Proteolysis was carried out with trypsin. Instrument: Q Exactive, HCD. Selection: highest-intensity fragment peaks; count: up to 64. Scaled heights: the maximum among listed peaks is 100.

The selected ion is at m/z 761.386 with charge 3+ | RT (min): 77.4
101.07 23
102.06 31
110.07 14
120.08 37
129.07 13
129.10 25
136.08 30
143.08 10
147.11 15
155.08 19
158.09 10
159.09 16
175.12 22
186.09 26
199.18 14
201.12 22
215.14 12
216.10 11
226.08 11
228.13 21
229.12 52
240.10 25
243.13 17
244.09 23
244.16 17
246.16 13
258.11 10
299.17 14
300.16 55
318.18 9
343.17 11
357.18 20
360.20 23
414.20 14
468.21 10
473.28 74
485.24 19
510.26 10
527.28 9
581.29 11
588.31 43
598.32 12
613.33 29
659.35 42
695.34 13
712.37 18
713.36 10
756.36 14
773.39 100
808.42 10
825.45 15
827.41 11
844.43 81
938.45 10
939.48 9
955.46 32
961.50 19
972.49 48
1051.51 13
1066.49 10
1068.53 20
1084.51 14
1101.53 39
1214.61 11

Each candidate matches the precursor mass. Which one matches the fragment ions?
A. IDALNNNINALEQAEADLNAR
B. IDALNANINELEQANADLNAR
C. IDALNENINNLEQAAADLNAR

Answer: B
The b and y ions that match come to 9 for A, 18 for B and 9 for C.

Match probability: 99%
Assignments: [(101.07, "immonium Q"), (102.06, "immonium E"), (158.09, "y1-NH3"), (175.12, "y1"), (186.09, "internal NA"), (201.12, "a2"), (215.14, "internal EL-CO"), (216.10, "internal NE-CO"), (226.08, "internal NE-H2O"), (228.13, "internal LN"), (229.12, "b2"), (240.10, "internal EQ-H2O"), (243.13, "internal EL"), (244.09, "internal NE"), (246.16, "y2"), (258.11, "internal EQ"), (299.17, "internal ALN"), (300.16, "b3"), (357.18, "internal INE"), (360.20, "y3"), (414.20, "internal DALN"), (473.28, "y4"), (510.26, "b5-NH3"), (527.28, "b5"), (581.29, "b6-NH3"), (588.31, "y5"), (598.32, "b6"), (659.35, "y6"), (695.34, "b7-NH3"), (712.37, "b7"), (756.36, "y7-NH3"), (773.39, "y7"), (808.42, "b8-NH3"), (825.45, "b8"), (827.41, "y8-NH3"), (844.43, "y8"), (955.46, "y9-NH3"), (972.49, "y9"), (1051.51, "b10-NH3"), (1068.53, "b10"), (1084.51, "y10-NH3"), (1101.53, "y10"), (1214.61, "y11")]